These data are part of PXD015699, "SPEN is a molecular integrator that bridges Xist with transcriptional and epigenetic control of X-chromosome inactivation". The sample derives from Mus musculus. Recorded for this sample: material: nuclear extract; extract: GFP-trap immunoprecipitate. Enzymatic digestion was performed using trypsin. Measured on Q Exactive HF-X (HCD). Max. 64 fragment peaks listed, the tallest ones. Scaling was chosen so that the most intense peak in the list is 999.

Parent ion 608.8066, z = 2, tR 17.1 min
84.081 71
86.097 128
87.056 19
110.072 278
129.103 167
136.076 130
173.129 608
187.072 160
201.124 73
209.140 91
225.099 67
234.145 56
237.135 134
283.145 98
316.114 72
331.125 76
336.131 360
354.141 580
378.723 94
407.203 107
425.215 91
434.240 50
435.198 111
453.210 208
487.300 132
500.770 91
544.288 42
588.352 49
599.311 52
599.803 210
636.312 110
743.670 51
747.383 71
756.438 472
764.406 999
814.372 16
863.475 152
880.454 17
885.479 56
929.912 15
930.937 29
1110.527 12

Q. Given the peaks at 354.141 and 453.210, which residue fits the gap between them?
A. The separation is 99.069, consistent with valine (V) at residue mass 99.068.

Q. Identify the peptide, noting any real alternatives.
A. ESHVPYRNSK
ID confidence: confident, 99%

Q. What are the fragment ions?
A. y_6 (764.406), b_3 (354.141), b_3-H2O (336.131), imm H (110.072), p-H2O 2+ (599.803), b_4 (453.210), y_1-H2O (129.103), y_7 (863.475), HV internal (237.135), imm Y (136.076), b_4-H2O (435.198), HV-CO internal (209.140), y_8 2+ (500.770), a_4 (425.215), y_6-NH3 (747.383), imm K-NH3 (84.081), SH internal (225.099), y_2 (234.145), y_9 2+ (544.288), imm N (87.056)

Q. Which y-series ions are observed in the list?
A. y2, y6, y7, y8 and y9.

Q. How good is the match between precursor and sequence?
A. theoretical_mz=608.8071; error=-0.8 ppm.

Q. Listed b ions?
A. b3 and b4.

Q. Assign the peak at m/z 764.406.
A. You are looking at y_6 at m/z 764.406, which corresponds to the last 6 residues (PYRNSK), charge 1+.